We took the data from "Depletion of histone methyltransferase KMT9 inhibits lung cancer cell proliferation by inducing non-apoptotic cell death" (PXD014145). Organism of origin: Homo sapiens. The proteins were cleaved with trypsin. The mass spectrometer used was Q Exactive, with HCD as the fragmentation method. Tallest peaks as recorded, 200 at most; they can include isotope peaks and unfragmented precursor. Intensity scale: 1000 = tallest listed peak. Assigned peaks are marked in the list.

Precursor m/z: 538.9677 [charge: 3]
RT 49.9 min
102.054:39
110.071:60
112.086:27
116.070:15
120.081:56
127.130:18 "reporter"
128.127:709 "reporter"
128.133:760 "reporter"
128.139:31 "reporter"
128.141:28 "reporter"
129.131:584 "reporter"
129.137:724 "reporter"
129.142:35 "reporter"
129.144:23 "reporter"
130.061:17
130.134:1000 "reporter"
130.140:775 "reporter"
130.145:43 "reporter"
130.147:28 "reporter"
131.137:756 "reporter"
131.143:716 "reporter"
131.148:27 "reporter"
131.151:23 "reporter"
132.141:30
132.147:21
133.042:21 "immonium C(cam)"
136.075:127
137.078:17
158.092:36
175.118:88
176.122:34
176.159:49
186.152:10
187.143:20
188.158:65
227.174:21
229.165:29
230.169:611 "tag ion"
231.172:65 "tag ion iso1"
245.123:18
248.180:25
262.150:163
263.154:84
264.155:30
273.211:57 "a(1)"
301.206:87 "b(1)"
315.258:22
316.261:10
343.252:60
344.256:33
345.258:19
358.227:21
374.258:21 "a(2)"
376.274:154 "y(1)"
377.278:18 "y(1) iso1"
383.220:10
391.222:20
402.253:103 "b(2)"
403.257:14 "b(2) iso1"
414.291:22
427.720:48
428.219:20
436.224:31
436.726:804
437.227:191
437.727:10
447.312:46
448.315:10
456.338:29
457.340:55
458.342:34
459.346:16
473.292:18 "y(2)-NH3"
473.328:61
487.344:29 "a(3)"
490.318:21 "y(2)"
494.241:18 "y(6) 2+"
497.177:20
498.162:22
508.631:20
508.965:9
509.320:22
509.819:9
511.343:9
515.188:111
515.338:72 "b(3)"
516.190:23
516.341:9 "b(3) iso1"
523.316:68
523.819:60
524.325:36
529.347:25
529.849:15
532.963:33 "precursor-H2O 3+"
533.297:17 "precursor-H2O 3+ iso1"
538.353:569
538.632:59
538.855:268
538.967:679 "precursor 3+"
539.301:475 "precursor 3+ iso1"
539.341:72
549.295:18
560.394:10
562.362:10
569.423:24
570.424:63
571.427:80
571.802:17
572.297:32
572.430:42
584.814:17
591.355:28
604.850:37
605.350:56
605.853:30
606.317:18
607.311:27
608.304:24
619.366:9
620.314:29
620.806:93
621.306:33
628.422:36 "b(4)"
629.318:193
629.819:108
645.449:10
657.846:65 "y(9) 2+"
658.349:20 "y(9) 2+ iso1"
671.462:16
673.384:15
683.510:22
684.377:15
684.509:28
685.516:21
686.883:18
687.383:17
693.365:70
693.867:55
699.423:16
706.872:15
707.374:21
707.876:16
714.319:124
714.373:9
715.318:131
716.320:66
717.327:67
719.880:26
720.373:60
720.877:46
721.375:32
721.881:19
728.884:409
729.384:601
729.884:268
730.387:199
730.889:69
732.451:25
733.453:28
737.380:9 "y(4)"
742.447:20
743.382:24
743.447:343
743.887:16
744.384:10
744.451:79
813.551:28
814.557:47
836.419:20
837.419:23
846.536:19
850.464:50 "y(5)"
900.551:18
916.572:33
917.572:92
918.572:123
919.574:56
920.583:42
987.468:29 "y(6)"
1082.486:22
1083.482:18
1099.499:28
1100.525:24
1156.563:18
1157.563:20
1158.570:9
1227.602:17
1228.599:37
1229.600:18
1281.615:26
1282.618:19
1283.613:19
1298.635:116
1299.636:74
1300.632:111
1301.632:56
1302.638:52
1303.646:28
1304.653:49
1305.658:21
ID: [+229.1629]-ATILDLSC[+57.0215]NK[+229.1629] plus a sodium ion in place of a proton (+21.982 Da), site not determined (confidence 40%)